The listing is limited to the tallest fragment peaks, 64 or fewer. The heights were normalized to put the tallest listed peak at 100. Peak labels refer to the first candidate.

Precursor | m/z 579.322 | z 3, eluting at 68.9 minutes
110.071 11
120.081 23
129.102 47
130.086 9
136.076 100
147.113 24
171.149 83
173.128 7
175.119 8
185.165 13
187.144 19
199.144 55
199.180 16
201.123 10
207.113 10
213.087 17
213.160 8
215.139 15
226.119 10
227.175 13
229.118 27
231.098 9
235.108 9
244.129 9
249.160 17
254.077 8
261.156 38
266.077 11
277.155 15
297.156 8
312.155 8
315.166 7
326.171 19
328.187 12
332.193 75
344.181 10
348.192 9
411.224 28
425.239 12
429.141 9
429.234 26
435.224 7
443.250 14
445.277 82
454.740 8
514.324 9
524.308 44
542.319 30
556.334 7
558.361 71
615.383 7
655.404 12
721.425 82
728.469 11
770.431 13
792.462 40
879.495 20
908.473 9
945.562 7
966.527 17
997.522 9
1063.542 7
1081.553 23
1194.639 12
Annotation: 147.113 y1, 261.156 y2, 332.193 y3, 445.277 y4, 558.361 y5, 721.425 y6, 792.462 y7, 879.495 y8, 966.527 y9, 1081.553 y10, 1194.639 y11, 199.144 b2, 328.187 b3, 429.234 b4, 542.319 b5, 655.404 b6, 770.431 b7, 129.102 y1-H2O, 130.086 y1-NH3, 244.129 y2-NH3, 315.166 y3-NH3, 1063.542 y10-H2O, 411.224 b4-H2O, 524.308 b5-H2O, 997.522 b10-H2O, 171.149 a2, 514.324 a5, 187.144 internal-TI-CO, 199.180 internal-IL-CO, 201.123 internal-VE-CO, 207.113 internal-AY-CO, 213.087 internal-ET-H2O, 215.139 internal-TI, 227.175 internal-IL, 229.118 internal-VE, 231.098 internal-ET, 235.108 internal-AY, 249.160 internal-YL-CO, 277.155 internal-YL, 326.171 internal-ETI-H2O, 344.181 internal-ETI, 348.192 internal-AYL, 435.224 internal-SAYL, 443.250 internal-VETI, 136.076 Y immonium
Candidate: VVETILDSSAYLIANK, 99%
PTMs: none; Matched intensity: 87%; Backbone bonds with an ion: 14 of 15; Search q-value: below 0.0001; Protein match: ATP phosphoribosyltransferase (hisG, A0AA86DXH6); Position in protein: 166-181

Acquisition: Species in the dataset: Sulfurospirillum multivorans and Sulfurospirillum cavolei NBRC 109482. Sample conditions: material: cells; extract: crude extract, short SDS gel cleanup. The peptides come from proteins digested with trypsin. Instrument: Orbitrap Fusion; fragmentation: HCD.